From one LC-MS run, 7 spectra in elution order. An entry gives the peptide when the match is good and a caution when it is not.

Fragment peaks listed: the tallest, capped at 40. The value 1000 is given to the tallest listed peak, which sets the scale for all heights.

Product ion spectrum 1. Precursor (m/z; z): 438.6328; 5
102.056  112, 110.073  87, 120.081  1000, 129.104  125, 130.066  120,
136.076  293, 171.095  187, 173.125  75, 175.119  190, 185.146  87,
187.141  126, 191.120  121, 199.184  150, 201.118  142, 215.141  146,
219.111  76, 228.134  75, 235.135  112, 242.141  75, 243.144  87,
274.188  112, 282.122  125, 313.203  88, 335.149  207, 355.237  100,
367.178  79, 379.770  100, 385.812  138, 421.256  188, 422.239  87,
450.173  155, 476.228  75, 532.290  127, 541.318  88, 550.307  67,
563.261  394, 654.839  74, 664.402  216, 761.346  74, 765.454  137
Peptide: FAVEEHNKKENSLLEFVR
Posterior probability: 0.90
Explained peaks: 120.081 imm. F | 175.119 y1 | 421.256 y3 | 532.290 y4-H2O | 191.120 a2 | 274.188 y2 | 102.056 imm. E | 110.073 imm. H | 219.111 b2

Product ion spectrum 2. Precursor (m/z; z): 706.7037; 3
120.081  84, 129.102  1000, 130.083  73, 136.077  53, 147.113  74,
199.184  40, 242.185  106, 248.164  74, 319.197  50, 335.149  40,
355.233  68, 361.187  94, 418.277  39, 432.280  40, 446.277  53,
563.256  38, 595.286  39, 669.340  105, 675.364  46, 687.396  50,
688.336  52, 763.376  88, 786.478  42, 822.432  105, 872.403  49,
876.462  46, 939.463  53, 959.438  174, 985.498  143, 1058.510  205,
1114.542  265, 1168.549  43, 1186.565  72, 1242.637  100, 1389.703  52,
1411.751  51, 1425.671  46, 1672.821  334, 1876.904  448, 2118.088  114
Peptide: LKGFPDAFKEYFNELATK
Posterior probability: 0.99
Explained peaks: 129.102 y1-H2O | 1876.904 y16 | 1672.821 y14 | 1114.542 y9 | 985.498 y8 | 2118.088 precursor | 242.185 b2 | 822.432 y7 | 1242.637 y10 | 120.081 imm. F | 147.113 y1 | 248.164 y2 | 446.277 b4 | 136.077 imm. Y | 1389.703 y11 | 319.197 y3 | 876.462 b8 | 675.364 y6 | 432.280 y4

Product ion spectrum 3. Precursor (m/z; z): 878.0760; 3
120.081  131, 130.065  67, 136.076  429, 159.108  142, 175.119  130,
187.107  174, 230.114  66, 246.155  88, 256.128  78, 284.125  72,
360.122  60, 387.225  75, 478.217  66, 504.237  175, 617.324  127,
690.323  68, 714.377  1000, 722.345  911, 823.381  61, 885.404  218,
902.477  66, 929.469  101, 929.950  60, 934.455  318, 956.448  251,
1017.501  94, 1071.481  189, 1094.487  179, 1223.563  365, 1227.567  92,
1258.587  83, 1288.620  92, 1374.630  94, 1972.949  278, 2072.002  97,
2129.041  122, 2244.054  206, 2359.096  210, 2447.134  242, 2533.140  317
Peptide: VSSDDGVDLVRDFGVDAYPFTSDR
Posterior probability: 0.99
Explained peaks: 722.345 y6 | 136.076 imm. Y | 1223.563 y22²⁺ | 2533.140 y23 | 1972.949 y17 | 956.448 y8 | 885.404 y7 | 2359.096 y21 | 2244.054 y20 | 1071.481 y9 | 187.107 b2 | 120.081 imm. F | 175.119 y1 | 2129.041 y19 | 929.469 y16²⁺ | 2072.002 y18 | 1374.630 y12 | 1227.567 y11 | 1258.587 b12 | 256.128 b3-H2O | 478.217 y4 | 823.381 y14²⁺

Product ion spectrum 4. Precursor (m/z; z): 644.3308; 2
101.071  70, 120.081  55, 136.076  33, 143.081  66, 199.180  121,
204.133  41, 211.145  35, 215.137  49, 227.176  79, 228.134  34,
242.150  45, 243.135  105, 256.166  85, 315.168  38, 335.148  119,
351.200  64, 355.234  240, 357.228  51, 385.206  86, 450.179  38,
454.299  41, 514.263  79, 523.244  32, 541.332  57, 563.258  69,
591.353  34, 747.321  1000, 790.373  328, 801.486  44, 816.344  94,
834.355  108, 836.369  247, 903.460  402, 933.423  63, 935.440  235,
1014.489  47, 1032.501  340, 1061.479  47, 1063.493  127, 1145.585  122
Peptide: AALELFEYFGK
Posterior probability: 0.99
Explained peaks: 903.460 y7 | 1032.501 y8 | 790.373 y6 | 1145.585 y9 | 385.206 b4 | 256.166 b3 | 514.263 y4 | 143.081 b2 | 351.200 y3 | 120.081 imm. F | 1014.489 y8-H2O | 204.133 y2 | 136.076 imm. Y

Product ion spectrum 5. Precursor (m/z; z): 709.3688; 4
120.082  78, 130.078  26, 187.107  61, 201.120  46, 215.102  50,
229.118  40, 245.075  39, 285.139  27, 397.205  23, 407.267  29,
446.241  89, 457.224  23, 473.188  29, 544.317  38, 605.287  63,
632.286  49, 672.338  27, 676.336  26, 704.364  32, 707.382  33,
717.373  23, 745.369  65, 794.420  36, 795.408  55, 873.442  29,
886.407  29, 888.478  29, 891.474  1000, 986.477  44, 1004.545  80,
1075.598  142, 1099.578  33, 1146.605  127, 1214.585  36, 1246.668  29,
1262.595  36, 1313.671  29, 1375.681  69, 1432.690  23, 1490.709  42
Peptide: VDIDELNSVAKEFEVAALPSYHFLK
Posterior probability: 0.90
Explained peaks: 891.474 y7 | 1075.598 y9 | 446.241 y7²⁺ | 1004.545 y8 | 120.082 imm. F | 745.369 internal PSYHFL | 187.107 a2 | 215.102 b2 | 229.118 internal DI | 245.075 internal DE | 544.317 y4 | 794.420 y6 | 1214.585 b22²⁺ | 707.382 y5 | 473.188 internal DIDE | 407.267 y3 | 886.407 b8 | 1313.671 b12 | 717.373 y19³⁺

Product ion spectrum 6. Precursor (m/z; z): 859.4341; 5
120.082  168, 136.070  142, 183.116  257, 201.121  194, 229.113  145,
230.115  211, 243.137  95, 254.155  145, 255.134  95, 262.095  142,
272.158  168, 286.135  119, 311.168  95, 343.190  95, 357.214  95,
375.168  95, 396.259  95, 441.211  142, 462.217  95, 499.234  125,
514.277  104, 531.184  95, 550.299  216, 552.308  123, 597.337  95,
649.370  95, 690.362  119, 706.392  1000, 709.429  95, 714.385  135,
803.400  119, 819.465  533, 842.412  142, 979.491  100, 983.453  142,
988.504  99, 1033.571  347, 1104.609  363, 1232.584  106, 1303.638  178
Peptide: LSALGNTIAC(+57.02)NDHVALTHTDLDRETEDLIADVLGVEVFR
Posterior probability: 0.60
Next best: something unlisted, 0.40
Explained peaks: 706.392 y6 | 819.465 y7 | 1104.609 y10 | 1033.571 y9 | 183.116 b2-H2O | 550.299 y4 | 201.121 b2 | 1303.638 y35³⁺ | 120.082 imm. F | 272.158 b3 | 714.385 y13-H2O²⁺ | 649.370 y5

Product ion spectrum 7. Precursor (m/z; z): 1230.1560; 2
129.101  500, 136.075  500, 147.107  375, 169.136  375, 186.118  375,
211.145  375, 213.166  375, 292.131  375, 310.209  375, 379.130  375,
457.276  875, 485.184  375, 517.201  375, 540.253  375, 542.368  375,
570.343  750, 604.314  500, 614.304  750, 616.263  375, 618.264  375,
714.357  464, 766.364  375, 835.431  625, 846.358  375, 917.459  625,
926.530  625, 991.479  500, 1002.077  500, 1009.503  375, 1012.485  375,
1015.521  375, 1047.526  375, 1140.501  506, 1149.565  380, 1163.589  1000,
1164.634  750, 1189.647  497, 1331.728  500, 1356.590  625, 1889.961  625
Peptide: LPVFLPLC(+57.02)DQLASGISLC(+57.02)GGTIK
Posterior probability: 0.90
Explained peaks: 1163.589 y12 | 457.276 b4 | 835.431 y8 | 1889.961 y18 | 129.101 y1-H2O | 211.145 b2 | 310.209 b3

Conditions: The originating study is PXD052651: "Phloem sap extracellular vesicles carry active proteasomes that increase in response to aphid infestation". Sample organism: Cucumis melo var. momordica. The sample: material: phloem sap extracellular vesicles. The digesting enzyme was trypsin. Instrument: TripleTOF 5600.